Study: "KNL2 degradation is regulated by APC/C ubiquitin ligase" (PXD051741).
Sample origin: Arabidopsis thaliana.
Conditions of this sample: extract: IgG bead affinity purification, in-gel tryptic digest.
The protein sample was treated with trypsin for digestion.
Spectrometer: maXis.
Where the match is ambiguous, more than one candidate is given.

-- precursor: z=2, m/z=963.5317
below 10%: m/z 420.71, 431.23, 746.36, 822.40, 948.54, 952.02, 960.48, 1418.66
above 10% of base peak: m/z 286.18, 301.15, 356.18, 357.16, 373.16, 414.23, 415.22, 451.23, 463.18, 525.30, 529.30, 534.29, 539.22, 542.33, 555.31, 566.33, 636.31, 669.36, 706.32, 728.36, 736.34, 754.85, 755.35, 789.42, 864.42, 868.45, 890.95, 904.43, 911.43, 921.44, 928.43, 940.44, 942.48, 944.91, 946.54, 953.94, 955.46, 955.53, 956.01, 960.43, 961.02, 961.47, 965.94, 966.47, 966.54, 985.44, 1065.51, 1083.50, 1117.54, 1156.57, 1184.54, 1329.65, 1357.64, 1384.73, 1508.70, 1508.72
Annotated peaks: {"y12+": 1384.73, "b3+": 301.15, "b4+": 414.23, "b5+": 542.33, "b5-NH3+": 525.30}
Plausible peptides: {"ATQLKPAVTIDLEELER": "tentative"}